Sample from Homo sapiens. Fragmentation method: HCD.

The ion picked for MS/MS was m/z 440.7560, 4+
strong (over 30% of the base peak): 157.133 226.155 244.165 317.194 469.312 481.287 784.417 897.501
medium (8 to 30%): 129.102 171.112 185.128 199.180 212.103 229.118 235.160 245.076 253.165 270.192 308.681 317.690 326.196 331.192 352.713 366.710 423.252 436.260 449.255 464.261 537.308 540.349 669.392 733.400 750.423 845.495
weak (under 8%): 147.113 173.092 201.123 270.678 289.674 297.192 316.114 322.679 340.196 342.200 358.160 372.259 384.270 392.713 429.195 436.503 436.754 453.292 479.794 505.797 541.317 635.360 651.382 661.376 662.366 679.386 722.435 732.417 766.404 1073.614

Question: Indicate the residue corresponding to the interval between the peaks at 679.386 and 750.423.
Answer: A residue mass of 71.037, that of alanine (A), matches the observed gap of 71.037.

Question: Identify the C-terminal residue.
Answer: Lysine, written K.

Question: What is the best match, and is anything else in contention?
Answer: LRPNPTAILDEAPKPK
Probability: 99%

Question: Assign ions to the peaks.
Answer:
129.102 → y1-H2O
147.113 → y1
157.133 → internal AI-CO
173.092 → internal TA
185.128 → internal AI
201.123 → internal LD-CO
212.103 → internal PN
226.155 → y2-H2O
229.118 → internal LD
235.160 → y4++
244.165 → y2
245.076 → internal DE
253.165 → b2-NH3
270.192 → b2
270.678 → y5++
289.674 → b5++
297.192 → internal APK
316.114 → internal DEA
326.196 → y6-H2O++
331.192 → b6-H2O++
340.196 → b6++
342.200 → internal ILD
358.160 → internal LDE
366.710 → b7-H2O++
372.259 → y3
392.713 → y7++
423.252 → b8-H2O++
429.195 → internal LDEA
436.503 → precursor-NH3++++
436.754 → precursor-NH3++++ isotope
449.255 → y8++
453.292 → a4
464.261 → b4-NH3
469.312 → y4
479.794 → b9-H2O++
481.287 → b4
505.797 → y9++
537.308 → b10-H2O++
540.349 → y5
541.317 → y10++
651.382 → y6-H2O
661.376 → b6-H2O
662.366 → b6-NH3
669.392 → y6
679.386 → b6
722.435 → a7
732.417 → b7-H2O
733.400 → b7-NH3
750.423 → b7
766.404 → y7-H2O
784.417 → y7
845.495 → b8-H2O
897.501 → y8
1073.614 → b10-H2O